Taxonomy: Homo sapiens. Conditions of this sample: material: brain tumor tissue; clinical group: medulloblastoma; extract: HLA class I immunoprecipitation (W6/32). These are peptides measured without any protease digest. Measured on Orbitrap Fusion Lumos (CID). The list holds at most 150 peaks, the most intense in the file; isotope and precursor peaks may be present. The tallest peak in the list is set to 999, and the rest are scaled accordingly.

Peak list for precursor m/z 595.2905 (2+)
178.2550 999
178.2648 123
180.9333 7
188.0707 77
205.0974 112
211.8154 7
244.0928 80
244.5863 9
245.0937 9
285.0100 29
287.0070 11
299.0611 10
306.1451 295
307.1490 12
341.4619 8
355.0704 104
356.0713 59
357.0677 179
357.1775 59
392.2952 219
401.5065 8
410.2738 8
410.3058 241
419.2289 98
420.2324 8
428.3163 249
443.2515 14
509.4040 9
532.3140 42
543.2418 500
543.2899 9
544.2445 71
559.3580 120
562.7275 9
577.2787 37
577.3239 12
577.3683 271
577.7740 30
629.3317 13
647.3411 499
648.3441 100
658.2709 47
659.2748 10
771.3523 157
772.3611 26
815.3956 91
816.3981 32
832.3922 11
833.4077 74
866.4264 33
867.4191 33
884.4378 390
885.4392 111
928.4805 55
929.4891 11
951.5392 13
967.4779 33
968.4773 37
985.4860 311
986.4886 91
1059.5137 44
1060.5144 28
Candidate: DQIGEDLLTW
Match probability: 0.99
Elemental formula: C53H80N12O19
Monoisotopic mass: 1188.5663 Da
Share of listed intensity explained: 54%
Cleavages seen: 7 of 9
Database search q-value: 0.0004
Protein's organism: Homo sapiens
Stretches of unproven order: D1-Q2, G4-E5
Fragment matches: y1 205.0974 | b2 244.0928 | b2 13C 245.0937 | y2 306.1451 | y2 13C 307.1490 | b3 357.1775 | y3 419.2289 | y3 13C 420.2324 | DLLT internal 443.2515 | y4 532.3140 | b5 543.2418 | b5 13C 544.2445 | y5-H2O 629.3317 | y5 647.3411 | y5 13C 648.3441 | b6 658.2709 | b6 13C 659.2748 | b7 771.3523 | b7 13C 772.3611 | y7-H2O 815.3956 | y7-H2O 13C 816.3981 | y7 833.4077 | b8-H2O 866.4264 | b8-NH3 867.4191 | b8 884.4378 | b8 13C 885.4392 | y8-H2O 928.4805 | y8-H2O 13C 929.4891 | b9-H2O 967.4779 | b9-H2O 13C 968.4773 | b9 985.4860 | b9 13C 986.4886